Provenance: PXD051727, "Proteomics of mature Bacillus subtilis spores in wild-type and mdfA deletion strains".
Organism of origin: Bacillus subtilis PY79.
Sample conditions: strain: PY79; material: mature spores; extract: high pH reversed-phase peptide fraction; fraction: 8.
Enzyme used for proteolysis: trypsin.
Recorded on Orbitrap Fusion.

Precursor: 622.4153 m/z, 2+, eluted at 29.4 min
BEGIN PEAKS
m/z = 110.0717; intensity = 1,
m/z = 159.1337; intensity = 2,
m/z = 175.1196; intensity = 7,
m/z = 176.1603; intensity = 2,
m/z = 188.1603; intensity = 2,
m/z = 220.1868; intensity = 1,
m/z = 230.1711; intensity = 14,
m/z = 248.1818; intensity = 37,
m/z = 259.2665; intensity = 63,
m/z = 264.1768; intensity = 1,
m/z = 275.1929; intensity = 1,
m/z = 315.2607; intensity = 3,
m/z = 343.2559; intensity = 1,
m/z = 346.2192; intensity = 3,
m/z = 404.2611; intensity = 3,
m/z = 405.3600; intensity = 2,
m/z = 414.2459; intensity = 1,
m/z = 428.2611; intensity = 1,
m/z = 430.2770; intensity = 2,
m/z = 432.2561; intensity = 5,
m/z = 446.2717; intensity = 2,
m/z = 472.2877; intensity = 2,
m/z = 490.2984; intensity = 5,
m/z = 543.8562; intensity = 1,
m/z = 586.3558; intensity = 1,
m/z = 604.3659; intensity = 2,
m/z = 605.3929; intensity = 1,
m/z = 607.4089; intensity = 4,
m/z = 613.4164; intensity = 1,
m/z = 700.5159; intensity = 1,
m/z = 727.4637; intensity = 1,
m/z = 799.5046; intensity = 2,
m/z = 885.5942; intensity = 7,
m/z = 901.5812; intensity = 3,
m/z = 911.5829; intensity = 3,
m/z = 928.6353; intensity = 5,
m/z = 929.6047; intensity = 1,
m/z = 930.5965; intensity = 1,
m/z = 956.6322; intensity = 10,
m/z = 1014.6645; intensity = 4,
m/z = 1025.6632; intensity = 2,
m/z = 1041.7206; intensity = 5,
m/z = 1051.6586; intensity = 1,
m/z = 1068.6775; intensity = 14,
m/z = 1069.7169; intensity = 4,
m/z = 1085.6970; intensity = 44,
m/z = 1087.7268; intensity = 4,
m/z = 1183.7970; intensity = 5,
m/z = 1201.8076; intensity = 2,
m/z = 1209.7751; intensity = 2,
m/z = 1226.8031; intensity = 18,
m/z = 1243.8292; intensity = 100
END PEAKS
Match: (+229.16)-IK(+229.16)ANALR (prob. 90%)
Modifications: a TMT 6/10/11-plex tag on the N-terminus and a TMT 6/10/11-plex tag on K2 | Molecular formula: C50[13C]8H104N14[15N]2O13 | Explained intensity: 40% | Cleavages seen: 5 of 6 | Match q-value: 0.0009 | Organism: Bacillus subtilis
Matched peaks:
175.12 → y1
230.17 → tag ion
315.26 → a1
343.26 → b1
613.42 → parent-H2O++
700.52 → b2
885.59 → b4
901.58 → y6
928.64 → a5
956.63 → b5
1041.72 → a6
1069.72 → b6
1243.83 → parent